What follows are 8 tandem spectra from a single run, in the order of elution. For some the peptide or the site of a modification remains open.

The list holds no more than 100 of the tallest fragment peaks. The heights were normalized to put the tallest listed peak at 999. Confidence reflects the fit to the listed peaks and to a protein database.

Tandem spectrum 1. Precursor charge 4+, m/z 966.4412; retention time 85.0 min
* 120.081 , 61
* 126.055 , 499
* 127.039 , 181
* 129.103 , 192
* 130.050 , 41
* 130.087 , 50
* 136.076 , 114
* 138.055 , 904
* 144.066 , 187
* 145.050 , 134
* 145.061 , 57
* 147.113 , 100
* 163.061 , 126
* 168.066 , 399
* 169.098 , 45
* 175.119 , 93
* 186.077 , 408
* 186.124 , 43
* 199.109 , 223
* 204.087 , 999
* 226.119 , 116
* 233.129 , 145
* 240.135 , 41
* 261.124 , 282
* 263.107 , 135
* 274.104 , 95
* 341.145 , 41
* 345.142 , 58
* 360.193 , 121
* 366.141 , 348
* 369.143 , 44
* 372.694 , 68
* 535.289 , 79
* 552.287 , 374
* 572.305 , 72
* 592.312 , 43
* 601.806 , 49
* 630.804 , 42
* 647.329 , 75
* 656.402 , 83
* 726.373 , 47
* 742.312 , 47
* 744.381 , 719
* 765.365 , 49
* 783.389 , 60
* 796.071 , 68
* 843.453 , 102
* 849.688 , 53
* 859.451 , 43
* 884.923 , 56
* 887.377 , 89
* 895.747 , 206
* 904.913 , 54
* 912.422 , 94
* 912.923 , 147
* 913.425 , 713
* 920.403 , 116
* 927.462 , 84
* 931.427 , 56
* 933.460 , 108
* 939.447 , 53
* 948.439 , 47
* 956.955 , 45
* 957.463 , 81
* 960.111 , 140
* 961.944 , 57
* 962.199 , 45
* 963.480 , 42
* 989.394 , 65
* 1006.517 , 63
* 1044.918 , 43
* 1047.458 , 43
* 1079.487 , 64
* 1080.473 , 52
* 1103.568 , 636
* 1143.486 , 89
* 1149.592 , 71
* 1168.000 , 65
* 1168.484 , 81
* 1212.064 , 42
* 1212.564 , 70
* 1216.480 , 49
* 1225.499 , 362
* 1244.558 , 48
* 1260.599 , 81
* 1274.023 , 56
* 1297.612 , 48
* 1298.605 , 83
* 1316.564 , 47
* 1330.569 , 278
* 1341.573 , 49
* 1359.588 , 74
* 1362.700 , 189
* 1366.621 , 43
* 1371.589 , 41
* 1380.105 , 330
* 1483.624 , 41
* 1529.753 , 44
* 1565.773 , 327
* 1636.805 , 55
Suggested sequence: SGEAQGIAQNHGNNEDDDRNPDDPLVPYVPPHEHK picked at isotope +1
Estimated probability: 0.90
Mods: none
Protein match: eIF-4F 25 kDa subunit (100037428, A1YVX3)
Location: 19-53
Marked peaks:
147.113	y1
647.329	y5
744.381	y6
372.694	y6²⁺
843.453	y7
1006.517	y8
1103.568	y9
552.287	y9²⁺
927.462	y16²⁺
145.061	b2
274.104	b3
345.142	b4
1225.499	b23²⁺
1274.023	b24²⁺
849.688	b24³⁺
1330.569	b25²⁺
887.377	b25³⁺
1380.105	b26²⁺
920.403	b26³⁺
129.103	y1-H2O
130.087	y1-NH3
726.373	y6-H2O
1371.589	b26-NH3²⁺
961.944	precursor-NH3⁴⁺
360.193	VPY internal
136.076	imm. Y
962.199	precursor-NH3⁴⁺ M+1

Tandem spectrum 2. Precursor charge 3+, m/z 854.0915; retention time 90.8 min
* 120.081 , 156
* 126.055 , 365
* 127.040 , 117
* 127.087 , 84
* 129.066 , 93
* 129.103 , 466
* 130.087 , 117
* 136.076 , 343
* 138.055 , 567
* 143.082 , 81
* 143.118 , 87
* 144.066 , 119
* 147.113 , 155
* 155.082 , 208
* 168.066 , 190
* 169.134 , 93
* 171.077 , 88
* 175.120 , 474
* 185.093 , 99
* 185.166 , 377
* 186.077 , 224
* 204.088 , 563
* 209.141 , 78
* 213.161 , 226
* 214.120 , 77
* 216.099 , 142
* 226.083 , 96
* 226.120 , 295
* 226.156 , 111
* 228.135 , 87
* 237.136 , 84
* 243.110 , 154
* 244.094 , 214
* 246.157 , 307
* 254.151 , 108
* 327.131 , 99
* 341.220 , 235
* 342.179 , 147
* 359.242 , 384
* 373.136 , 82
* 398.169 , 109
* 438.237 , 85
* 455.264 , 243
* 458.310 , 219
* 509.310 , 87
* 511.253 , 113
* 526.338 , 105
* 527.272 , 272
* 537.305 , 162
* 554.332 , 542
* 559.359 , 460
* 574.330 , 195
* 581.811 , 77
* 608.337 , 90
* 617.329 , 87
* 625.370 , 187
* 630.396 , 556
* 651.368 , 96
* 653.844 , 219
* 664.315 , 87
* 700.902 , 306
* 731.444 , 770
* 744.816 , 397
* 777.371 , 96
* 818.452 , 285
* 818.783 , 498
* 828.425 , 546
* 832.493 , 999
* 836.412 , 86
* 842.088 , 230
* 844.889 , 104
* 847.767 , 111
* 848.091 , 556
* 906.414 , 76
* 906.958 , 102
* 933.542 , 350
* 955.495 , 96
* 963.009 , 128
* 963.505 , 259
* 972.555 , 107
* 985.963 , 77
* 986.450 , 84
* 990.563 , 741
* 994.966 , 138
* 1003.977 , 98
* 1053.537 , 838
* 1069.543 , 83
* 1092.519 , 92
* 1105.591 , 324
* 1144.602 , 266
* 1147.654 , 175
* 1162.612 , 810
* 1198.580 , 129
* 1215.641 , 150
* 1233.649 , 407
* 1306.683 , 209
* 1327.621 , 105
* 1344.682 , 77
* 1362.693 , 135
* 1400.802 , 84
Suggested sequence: LVQNVANN[Deamidated]TNEEAGDGTTTATVLAR
Estimated probability: 0.45
Also possible: LVQNVAN[Deamidated]NTNEEAGDGTTTATVLAR (confidence 0.40); LVQNVANNTN[Deamidated]EEAGDGTTTATVLAR (confidence 0.15)
Positional isomers that this scan does not fully resolve.
Protein match: Heat shock protein 60 (101741707, A0A8R2AFV9)
Location: 95-119
Marked peaks under the best match:
175.120	y1
246.157	y2
359.242	y3
458.310	y4
559.359	y5
630.396	y6
731.444	y7
832.493	y8
933.542	y9
990.563	y10
1105.591	y11
1162.612	y12
581.811	y12²⁺
1233.649	y13
617.329	y13²⁺
1362.693	y14
1003.977	y20²⁺
213.161	b2
341.220	b3
455.264	b4
554.332	b5
625.370	b6
955.495	b9
1198.580	b11
1327.621	b12
972.555	y10-H2O
1144.602	y12-H2O
1215.641	y13-H2O
1344.682	y14-H2O
994.966	y20-H2O²⁺
438.237	b4-NH3
537.305	b5-NH3
608.337	b6-NH3
185.166	a2
526.338	a5
848.091	precursor-H2O³⁺
129.066	AG internal
214.120	NV internal
216.099	TN internal
226.083	NE-H2O internal
228.135	VQ internal
243.110	QN internal
244.094	NE internal
342.179	VQN internal
373.136	NEE internal

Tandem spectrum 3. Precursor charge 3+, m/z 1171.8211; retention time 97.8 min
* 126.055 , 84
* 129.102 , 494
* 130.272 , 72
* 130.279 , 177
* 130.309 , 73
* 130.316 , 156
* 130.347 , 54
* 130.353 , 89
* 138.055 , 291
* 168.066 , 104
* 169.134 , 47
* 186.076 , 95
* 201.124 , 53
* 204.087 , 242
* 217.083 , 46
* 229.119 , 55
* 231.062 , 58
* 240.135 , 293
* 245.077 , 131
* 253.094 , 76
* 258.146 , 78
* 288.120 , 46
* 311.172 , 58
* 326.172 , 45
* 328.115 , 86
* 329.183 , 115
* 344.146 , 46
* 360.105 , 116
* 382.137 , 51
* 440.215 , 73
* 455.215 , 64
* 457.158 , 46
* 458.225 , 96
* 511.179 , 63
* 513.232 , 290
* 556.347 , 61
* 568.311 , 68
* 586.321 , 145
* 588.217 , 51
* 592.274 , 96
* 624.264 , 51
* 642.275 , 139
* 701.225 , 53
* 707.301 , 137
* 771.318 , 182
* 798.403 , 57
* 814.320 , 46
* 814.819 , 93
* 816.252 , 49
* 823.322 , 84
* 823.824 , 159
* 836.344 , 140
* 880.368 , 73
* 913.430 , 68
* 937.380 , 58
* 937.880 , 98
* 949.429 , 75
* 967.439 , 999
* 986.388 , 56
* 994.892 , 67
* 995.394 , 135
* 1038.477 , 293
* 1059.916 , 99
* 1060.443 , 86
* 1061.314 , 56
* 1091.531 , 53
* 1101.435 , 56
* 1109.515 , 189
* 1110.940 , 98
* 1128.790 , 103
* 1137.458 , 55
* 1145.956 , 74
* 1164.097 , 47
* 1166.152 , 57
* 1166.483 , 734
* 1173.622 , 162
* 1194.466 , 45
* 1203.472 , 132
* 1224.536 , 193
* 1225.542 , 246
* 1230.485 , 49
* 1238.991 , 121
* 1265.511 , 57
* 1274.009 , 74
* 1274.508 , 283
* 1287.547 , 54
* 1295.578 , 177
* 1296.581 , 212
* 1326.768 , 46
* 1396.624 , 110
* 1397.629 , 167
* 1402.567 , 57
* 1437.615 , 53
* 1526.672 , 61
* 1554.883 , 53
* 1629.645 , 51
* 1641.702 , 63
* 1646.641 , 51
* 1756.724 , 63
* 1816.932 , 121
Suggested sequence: none found

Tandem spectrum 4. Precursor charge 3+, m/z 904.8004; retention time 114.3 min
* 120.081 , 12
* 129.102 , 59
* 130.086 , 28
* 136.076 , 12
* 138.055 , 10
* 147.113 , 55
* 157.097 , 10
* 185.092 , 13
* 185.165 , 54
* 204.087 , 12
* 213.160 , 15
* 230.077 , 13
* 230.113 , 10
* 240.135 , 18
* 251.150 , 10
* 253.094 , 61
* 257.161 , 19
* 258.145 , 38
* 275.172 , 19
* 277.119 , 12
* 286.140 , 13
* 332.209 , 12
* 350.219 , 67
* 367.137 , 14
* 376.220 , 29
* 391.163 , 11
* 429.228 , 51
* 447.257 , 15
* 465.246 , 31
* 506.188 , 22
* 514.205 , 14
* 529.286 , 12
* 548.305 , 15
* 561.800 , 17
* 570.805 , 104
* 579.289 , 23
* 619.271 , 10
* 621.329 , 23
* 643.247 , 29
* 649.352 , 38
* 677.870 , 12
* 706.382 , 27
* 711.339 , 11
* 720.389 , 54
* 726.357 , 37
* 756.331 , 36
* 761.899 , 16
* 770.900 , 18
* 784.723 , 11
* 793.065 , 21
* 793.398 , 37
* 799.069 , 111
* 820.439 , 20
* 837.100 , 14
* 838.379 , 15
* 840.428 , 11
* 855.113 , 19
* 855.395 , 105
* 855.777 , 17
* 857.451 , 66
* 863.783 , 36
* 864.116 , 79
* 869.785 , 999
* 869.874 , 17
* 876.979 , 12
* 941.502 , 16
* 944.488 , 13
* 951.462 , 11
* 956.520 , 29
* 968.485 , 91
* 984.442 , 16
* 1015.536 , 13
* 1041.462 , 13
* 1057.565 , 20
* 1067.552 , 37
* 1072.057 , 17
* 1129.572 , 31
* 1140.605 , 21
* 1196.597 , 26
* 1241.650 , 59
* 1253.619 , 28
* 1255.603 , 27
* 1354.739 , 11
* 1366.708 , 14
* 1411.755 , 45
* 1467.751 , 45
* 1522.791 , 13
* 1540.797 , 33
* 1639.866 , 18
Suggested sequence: unassigned

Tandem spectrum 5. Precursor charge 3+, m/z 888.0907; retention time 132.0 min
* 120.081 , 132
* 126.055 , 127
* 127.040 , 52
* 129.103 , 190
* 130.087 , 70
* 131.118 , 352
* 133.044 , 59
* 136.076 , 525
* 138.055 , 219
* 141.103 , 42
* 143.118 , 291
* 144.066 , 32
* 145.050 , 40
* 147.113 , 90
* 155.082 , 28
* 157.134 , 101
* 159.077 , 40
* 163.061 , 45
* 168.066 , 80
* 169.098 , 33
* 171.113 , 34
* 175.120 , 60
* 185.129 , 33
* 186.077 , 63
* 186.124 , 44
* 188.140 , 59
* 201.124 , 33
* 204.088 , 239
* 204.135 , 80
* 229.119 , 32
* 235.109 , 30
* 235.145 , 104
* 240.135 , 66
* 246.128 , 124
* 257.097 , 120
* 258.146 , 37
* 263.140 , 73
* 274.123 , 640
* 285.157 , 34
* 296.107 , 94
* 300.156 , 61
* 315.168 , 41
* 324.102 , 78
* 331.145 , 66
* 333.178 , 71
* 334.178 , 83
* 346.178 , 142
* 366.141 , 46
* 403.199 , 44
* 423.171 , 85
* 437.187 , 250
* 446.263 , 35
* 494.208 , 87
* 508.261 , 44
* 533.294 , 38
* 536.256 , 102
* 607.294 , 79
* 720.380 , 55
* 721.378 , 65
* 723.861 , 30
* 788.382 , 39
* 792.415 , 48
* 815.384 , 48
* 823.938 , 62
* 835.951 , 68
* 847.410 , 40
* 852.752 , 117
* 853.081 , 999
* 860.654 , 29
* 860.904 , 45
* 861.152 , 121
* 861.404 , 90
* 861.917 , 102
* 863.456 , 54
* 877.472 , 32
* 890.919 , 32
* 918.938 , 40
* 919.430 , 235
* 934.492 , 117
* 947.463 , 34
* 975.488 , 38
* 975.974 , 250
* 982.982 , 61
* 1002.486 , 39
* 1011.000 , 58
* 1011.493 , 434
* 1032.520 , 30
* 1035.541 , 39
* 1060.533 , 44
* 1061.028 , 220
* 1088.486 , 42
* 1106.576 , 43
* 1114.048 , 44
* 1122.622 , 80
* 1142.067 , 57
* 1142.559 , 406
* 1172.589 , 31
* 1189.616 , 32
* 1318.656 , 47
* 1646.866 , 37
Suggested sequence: LC[Carbamidomethyl]YVALDFEQEMQTAAASTSLE[Carbamidomethyl]K
Estimated probability: 0.75
Marked peaks:
147.113	y1
333.178	y2
446.263	y3
533.294	y4
721.378	y6
792.415	y7
863.456	y8
934.492	y9
1035.541	y10
274.123	b2
437.187	b3
536.256	b4
607.294	b5
720.380	b6
129.103	y1-H2O
130.087	y1-NH3
315.168	y2-H2O
258.146	y4-H2O²⁺
246.128	a2
508.261	a4
300.156	ALD internal
334.178	YVA internal
423.171	C[Carbamidomethyl]YV internal
494.208	C[Carbamidomethyl]YVA internal
120.081	imm. F
133.044	imm. C(cam)
136.076	imm. Y

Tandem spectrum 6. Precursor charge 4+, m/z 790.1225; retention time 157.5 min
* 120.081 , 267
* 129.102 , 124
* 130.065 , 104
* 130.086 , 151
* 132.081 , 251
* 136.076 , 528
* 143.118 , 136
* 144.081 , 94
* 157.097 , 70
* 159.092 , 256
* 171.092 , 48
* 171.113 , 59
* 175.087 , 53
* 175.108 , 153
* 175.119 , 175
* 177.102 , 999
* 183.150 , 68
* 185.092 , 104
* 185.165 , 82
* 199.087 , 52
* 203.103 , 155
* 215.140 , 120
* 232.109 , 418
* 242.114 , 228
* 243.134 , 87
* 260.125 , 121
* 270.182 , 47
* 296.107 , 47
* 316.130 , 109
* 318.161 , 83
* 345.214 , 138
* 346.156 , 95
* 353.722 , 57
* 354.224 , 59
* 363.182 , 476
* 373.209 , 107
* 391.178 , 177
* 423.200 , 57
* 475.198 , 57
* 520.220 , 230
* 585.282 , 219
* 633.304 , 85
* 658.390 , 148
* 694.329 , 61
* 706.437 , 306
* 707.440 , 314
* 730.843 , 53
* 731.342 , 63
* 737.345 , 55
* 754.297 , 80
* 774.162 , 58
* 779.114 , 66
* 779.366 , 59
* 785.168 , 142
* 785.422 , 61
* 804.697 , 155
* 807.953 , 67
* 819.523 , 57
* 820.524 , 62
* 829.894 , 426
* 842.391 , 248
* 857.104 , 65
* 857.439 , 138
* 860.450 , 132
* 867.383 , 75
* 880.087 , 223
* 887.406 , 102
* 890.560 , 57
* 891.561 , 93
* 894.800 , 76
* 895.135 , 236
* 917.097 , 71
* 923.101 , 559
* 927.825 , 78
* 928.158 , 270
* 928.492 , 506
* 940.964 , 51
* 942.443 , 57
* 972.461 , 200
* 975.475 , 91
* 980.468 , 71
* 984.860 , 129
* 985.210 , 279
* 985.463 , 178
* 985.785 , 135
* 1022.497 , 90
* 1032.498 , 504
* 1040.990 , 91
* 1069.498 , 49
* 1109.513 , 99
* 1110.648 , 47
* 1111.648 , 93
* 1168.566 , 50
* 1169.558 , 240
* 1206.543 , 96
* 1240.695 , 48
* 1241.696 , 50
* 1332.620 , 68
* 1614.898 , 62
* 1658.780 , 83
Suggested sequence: [Carbamidomethyl]-FWEIISDEHGIDPTGAYHGDSDLQLER
Estimated probability: 0.60
Marked peaks:
175.119	y1
658.390	y5
860.450	y7
975.475	y8
1032.498	y9
1169.558	y10
585.282	y10²⁺
1332.620	y11
730.843	y13²⁺
1658.780	y15
829.894	y15²⁺
887.406	y16²⁺
972.461	y18²⁺
1040.990	y19²⁺
694.329	y19³⁺
737.345	y20³⁺
1206.543	y22²⁺
804.697	y22³⁺
842.391	y23³⁺
880.087	y24³⁺
923.101	y25³⁺
391.178	b2
520.220	b3
633.304	b4
177.102	a1
363.182	a2
143.118	GI-CO internal
171.113	GI internal
215.140	EI-CO internal
243.134	EI internal
316.130	WE internal
423.200	HGID internal
120.081	imm. F
136.076	imm. Y
159.092	imm. W
731.342	y13²⁺ M+1

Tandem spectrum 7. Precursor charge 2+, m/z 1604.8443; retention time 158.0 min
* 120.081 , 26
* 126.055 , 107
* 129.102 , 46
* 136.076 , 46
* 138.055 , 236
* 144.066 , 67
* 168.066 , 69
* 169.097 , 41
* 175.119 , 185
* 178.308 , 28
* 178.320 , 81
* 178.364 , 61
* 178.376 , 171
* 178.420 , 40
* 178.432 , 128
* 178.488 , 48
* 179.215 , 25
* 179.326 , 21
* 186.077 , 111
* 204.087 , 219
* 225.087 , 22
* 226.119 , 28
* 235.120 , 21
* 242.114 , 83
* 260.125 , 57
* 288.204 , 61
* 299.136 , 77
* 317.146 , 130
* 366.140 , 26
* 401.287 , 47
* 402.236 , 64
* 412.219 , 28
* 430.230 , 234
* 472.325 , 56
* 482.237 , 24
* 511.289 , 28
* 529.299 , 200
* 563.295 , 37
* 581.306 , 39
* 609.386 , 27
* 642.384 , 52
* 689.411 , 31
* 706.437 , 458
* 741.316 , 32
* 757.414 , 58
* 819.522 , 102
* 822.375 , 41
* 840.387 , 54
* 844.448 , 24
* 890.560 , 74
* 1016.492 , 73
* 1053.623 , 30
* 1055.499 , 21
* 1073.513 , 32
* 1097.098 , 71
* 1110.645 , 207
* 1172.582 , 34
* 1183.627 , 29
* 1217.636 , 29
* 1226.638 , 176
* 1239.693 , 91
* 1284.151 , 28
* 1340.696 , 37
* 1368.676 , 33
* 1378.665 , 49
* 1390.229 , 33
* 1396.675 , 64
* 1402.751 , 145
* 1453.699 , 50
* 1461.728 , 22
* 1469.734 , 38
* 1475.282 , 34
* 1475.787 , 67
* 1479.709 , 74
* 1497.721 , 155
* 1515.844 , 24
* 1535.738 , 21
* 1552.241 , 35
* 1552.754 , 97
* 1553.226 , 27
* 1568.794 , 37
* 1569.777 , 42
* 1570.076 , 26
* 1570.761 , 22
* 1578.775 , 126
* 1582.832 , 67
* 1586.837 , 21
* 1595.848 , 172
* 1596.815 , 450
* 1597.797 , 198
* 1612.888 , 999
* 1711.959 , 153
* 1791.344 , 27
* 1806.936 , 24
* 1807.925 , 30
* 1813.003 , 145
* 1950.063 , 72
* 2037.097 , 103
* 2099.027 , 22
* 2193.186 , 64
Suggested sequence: [Carbamidomethyl]-TTGIVLDSGDGVSHTVPIYEGYALPHAILR
Estimated probability: 0.65
Marked peaks:
175.119	y1
288.204	y2
401.287	y3
472.325	y4
609.386	y5
706.437	y6
819.522	y7
890.560	y8
1053.623	y9
1110.645	y10
1239.693	y11
1402.751	y12
1515.844	y13
1612.888	y14
1711.959	y15
1813.003	y16
1950.063	y17
2037.097	y18
2193.186	y20
1097.098	y20²⁺
1226.638	y23²⁺
1284.151	y24²⁺
1340.696	y25²⁺
1390.229	y26²⁺
1475.282	y28²⁺
260.125	b2
317.146	b3
430.230	b4
529.299	b5
642.384	b6
757.414	b7
844.448	b8
1016.492	b10
1073.513	b11
1172.582	b12
1396.675	b14
1497.721	b15
1806.936	b18
2099.027	b20
689.411	y6-NH3
1217.636	y23-H2O²⁺
242.114	b2-H2O
299.136	b3-H2O
412.219	b4-H2O
511.289	b5-H2O
1055.499	b11-H2O
1378.665	b14-H2O
1479.709	b15-H2O
1578.775	b16-H2O
402.236	a4
1368.676	a14
1469.734	a15
1595.848	precursor-H2O²⁺
235.120	PH internal
136.076	imm. Y
1475.787	y28²⁺ M+1
1807.925	b18 M+1

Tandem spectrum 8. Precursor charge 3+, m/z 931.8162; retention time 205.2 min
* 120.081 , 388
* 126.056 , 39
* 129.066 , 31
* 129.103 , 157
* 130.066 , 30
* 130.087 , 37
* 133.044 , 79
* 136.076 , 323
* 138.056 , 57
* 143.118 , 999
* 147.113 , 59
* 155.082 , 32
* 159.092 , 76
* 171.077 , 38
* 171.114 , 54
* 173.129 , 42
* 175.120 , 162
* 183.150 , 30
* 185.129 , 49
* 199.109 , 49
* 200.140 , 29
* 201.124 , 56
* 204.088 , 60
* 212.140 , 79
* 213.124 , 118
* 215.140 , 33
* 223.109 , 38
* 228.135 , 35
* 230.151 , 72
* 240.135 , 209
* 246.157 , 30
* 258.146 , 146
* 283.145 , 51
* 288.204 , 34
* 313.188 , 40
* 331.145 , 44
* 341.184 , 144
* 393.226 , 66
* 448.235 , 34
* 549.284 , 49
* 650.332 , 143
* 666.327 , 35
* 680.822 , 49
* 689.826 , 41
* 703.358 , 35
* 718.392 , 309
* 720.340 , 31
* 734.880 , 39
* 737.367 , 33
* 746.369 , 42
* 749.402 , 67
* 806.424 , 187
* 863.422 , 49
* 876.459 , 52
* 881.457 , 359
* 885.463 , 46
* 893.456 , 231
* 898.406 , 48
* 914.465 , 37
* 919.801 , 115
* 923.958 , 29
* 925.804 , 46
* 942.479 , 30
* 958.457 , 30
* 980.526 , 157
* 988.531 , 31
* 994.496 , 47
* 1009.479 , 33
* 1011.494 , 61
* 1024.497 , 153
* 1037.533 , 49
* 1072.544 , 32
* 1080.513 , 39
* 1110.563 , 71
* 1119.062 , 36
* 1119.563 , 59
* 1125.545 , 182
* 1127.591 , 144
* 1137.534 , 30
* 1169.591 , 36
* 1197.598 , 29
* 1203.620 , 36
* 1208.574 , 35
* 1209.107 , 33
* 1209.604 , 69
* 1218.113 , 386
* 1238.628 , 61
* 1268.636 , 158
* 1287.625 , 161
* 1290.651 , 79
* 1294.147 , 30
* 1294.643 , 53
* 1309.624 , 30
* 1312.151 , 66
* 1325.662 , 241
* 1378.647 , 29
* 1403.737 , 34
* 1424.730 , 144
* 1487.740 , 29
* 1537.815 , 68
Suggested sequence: [Carbamidomethyl]-LSTPTYGDLNHLVSLTMSGVTTC[Carbamidomethyl]LR
Estimated probability: 0.85
Mods: carbamidomethylation on the N-terminus and carbamidomethylation on C23
Error: +15.4 ppm
Marked peaks:
175.120	y1
288.204	y2
448.235	y3
549.284	y4
650.332	y5
749.402	y6
806.424	y7
893.456	y8
1024.497	y9
1125.545	y10
1238.628	y11
1325.662	y12
1424.730	y13
1537.815	y14
1037.533	y19²⁺
1119.062	y20²⁺
1169.591	y21²⁺
1218.113	y22²⁺
1268.636	y23²⁺
1312.151	y24²⁺
171.114	b1
258.146	b2
734.880	b13²⁺
885.463	b16²⁺
994.496	b18²⁺
1072.544	b20²⁺
1209.107	y22-H2O²⁺
1209.604	y22-NH3²⁺
240.135	b2-H2O
341.184	b3-H2O
876.459	b16-H2O²⁺
143.118	a1
230.151	a2
925.804	precursor-H2O³⁺
173.129	SL-CO internal
199.109	TP internal
200.140	LN-CO internal
201.124	SL internal
215.140	LT internal
228.135	LN internal
133.044	imm. C(cam)
136.076	imm. Y
1119.563	y20²⁺ M+1

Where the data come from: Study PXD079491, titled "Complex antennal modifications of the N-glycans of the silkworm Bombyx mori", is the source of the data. The biological material was derived from Bombyx mori. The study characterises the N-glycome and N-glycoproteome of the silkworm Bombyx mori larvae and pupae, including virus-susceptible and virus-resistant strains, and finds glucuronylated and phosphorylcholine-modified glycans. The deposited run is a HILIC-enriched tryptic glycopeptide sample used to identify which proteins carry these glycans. The sample: extract: HILIC glycopeptide enrichment, trypsin in-solution digest. The peptides come from proteins digested with trypsin. Instrument: Q Exactive HF; fragmentation: HCD.